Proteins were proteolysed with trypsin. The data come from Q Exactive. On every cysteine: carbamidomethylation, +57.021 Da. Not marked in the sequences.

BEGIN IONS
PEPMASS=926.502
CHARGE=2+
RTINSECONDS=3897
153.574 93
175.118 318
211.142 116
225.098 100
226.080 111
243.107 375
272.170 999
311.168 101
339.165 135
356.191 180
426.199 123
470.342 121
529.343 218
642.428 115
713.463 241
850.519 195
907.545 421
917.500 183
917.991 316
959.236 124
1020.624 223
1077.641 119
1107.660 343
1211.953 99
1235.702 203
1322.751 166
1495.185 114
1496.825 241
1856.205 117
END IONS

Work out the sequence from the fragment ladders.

The precursor is at m/z 926.502, its charge is 2+, and its neutral mass is 1850.989 Da.

y series | from C-terminus | start H2O + H+ (19.018):
y1 175.118: +156.100 = R
y? 529.343: +354.225 = an unresolved gap
y? 642.428: +113.085 = L/I
y? 713.463: +71.035 = A
y? 850.519: +137.056 = H
y? 907.545: +57.026 = G
y? 1020.624: +113.079 = L/I
y? 1107.660: +87.036 = S
y? 1235.702: +128.042 = Q
y? 1322.751: +87.049 = S
y? 1496.825: +174.074 = tentatively S + S
Difference between MH+ and the last y ion: 355.17 = an unresolved gap

Beginning at a proton (1.007), read the b ions from the N-terminus:
b2 243.107: +242.100 = a gap that may be N + Q (this step gives no order)
b3 356.191: +113.084 = L/I

That gives <gap 242.100>L<gap 174.074>SQSLGHAL<gap 354.225>R; these steps do not settle the rest. L = Leu or Ile.

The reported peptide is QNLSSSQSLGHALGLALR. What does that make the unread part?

Gap 242.100 -> QN (242.102)
Gap 174.074 -> SS (174.064)
Gap 354.225 -> GLAL (354.227)
Peptide mass: 1850.996 Da (calculated).

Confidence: very strong
Marked peaks:
907.545,y9
243.107,b2
1107.660,y11
175.118,y1
917.991,precursor-NH3++
1496.825,y15
713.463,y7
1020.624,y10
529.343,y5
1235.702,y12
850.519,y8
917.500,precursor-H2O++
356.191,b3
1322.751,y13
339.165,b3-NH3
426.199,b4-NH3
642.428,y6
226.080,b2-NH3
225.098,b2-H2O